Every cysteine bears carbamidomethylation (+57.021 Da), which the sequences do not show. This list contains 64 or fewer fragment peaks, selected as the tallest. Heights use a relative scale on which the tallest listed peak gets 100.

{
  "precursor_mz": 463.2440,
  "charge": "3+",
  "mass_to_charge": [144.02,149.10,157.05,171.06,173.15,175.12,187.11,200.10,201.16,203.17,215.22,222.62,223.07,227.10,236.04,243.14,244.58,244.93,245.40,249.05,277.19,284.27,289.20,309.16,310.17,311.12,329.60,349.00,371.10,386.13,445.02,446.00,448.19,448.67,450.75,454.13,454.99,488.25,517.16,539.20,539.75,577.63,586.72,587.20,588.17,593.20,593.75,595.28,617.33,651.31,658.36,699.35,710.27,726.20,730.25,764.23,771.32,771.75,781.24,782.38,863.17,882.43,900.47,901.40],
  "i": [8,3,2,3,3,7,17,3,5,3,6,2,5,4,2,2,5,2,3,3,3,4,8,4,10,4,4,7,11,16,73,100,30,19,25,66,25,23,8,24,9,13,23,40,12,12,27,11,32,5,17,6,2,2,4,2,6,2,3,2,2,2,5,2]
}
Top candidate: TTVVEQLEAQNR 90%
Modified residues: none
Molecular formula: C57H98N18O22
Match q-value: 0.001
Observed mass: 1386.710 Da
Peak identities: 203.17 = b2; 284.27 = b3-18; 289.20 = y2; 309.16 = y5(2+); 386.13 = b7(2+); 450.75 = b8(2+); 488.25 = y4; 593.75 = y10(2+); 617.33 = y5; 658.36 = b6; 771.32 = b7; 882.43 = b8-18; 900.47 = b8; 901.40 = b8 13C

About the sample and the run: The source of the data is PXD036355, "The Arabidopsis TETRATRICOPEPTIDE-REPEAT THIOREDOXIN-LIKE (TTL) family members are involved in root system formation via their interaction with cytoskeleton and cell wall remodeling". Source species: Arabidopsis thaliana. Recorded for this sample: material: seedlings (2-week-old); extract: anti-GFP immunoprecipitate. Cleaved with trypsin. Analysis was carried out on Orbitrap Fusion. Fragments were measured at unit resolution, so match them within 0.5 m/z.